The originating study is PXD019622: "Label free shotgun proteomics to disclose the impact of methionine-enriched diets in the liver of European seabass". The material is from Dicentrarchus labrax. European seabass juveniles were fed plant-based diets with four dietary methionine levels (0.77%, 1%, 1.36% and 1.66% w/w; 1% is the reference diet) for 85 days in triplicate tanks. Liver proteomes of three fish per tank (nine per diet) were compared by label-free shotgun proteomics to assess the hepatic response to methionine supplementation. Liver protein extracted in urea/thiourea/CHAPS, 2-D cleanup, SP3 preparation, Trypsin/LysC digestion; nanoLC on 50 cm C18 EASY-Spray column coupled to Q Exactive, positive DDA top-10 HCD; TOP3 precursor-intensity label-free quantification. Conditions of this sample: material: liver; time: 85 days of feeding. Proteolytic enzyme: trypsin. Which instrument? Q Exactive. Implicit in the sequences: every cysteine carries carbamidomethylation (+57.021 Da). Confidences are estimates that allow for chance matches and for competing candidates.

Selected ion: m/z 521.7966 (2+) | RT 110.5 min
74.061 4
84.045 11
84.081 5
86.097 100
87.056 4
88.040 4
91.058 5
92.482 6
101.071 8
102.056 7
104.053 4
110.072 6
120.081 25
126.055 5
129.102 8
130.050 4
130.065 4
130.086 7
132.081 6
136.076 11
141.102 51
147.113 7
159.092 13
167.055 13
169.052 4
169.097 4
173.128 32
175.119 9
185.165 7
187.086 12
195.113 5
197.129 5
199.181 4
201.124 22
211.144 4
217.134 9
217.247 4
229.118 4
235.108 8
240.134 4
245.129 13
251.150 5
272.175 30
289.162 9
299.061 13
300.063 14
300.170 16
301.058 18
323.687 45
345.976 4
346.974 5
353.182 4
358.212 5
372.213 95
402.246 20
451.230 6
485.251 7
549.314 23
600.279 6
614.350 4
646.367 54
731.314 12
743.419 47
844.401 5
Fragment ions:
| m/z | ion |
|---|---|
| 175.119 | y1 |
| 289.162 | y3 |
| 402.246 | y4 |
| 549.314 | y5 |
| 646.367 | y6 |
| 323.687 | y6^2+ |
| 743.419 | y7 |
| 372.213 | y7^2+ |
| 300.170 | b2 |
| 272.175 | a2 |
| 195.113 | internal-PP |
| 217.134 | internal-PF-CO |
| 245.129 | internal-PF |
| 358.212 | internal-PFI |
| 86.097 | imm L/I |
| 120.081 | imm F |
| 159.092 | imm W |
Candidates, best first:
1) LWPPFIGGR | 99%
Modifications: none; Elemental formula: C52H75N13O10; Calculated monoisotopic mass: 1041.5760 Da; Precursor error: +2.6 ppm; Species: Dicentrarchus labrax; Observed mass: 1041.579 Da; Stretches of unproven order: L1-W2